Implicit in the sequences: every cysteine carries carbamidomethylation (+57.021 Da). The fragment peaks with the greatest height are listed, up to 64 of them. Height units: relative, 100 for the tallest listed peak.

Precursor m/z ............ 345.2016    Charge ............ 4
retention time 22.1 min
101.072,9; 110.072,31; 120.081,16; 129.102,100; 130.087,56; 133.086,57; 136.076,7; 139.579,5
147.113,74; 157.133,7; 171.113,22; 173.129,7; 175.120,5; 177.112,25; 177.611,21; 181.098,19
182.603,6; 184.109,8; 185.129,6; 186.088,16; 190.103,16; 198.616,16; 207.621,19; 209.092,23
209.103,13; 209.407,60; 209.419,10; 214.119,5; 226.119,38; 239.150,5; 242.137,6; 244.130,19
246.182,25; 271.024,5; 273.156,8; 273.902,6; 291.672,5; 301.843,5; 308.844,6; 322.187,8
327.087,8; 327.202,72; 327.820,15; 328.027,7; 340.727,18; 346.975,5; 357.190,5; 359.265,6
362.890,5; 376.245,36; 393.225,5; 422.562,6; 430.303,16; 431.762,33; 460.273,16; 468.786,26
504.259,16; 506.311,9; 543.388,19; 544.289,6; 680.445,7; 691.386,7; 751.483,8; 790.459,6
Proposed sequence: DKPTGQAHLALVK
Confidence in the match: very strong
PTMs: none; Elemental formula: C61H104N18O18; Error: -0.2 ppm; Explained intensity: 54%; Bonds covered: 9 of 12; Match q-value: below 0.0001; Observed mass: 1376.777 Da; Stretches of unproven order: D1-K2, P3-T4, G5-Q6
Ions assigned: {"Imm-Q": 101.072, "Imm-H": 110.072, "y1-H2O": 129.102, "y1-NH3": 130.087, "y1": 147.113, "b2-H2O": 226.119, "b2": 244.130, "y2": 246.182, "internal AHL": 322.187, "internal KPT": 327.202, "y6(2+)": 340.727, "y3": 359.265, "y7(2+)": 376.245, "internal AHLA": 393.225, "y4": 430.303, "y8-NH3(2+)": 431.762, "y9-NH3(2+)": 460.273, "y9(2+)": 468.786, "y5": 543.388, "y6": 680.445, "y7": 751.483}

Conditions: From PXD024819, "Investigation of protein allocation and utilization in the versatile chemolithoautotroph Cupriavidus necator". Taxon: Cupriavidus necator H16. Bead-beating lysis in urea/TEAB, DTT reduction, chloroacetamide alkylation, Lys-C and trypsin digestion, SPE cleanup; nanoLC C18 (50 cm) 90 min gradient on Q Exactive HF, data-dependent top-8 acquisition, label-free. Digestion of the proteins employed trypsin. The instrument was Q Exactive HF, and the fragmentation method was HCD.